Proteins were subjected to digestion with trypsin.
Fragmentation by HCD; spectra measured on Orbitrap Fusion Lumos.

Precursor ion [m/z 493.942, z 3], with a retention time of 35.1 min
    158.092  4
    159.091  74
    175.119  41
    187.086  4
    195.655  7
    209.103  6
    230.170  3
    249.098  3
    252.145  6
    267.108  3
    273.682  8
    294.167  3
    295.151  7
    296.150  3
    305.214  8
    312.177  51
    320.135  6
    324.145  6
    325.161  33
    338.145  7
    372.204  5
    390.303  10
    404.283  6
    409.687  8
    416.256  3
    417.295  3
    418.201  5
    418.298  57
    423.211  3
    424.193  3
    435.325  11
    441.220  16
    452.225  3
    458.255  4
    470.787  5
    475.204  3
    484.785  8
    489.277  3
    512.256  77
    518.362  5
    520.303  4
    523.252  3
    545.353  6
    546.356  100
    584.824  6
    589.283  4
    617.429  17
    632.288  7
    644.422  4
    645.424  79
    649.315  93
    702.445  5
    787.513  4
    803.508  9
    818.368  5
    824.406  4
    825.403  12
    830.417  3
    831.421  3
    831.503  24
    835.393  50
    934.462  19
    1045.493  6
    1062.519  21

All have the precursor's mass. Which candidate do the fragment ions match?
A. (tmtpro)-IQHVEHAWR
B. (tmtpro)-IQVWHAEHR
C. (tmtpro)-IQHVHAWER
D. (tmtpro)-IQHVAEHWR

B.

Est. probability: 99%
Fragment ions:
- 158.092: y1-NH3
- 159.091: Imm-W
- 175.119: y1
- 209.103: internal-HA
- 249.098: internal-EH-H2O
- 267.108: internal-EH
- 294.167: y2-H2O
- 295.151: y2-NH3
- 296.150: internal-WH-CO
- 305.214: intact tag
- 312.177: y2
- 320.135: internal-HAE-H2O
- 324.145: internal-WH
- 325.161: y5++
- 338.145: internal-HAE
- 390.303: a1
- 409.687: y6-NH3++
- 418.201: y6++
- 418.298: b1
- 423.211: y3-H2O
- 424.193: y3-NH3
- 441.220: y3
- 475.204: internal-HAEH
- 484.785: b5++
- 512.256: y4
- 518.362: a2
- 520.303: b6++
- 523.252: y8-NH3++
- 546.356: b2
- 584.824: b7++
- 617.429: a3
- 632.288: y5-NH3
- 645.424: b3
- 649.315: y5
- 803.508: a4
- 818.368: y6-NH3
- 831.503: b4
- 835.393: y6
- 934.462: y7
- 1045.493: y8-NH3
- 1062.519: y8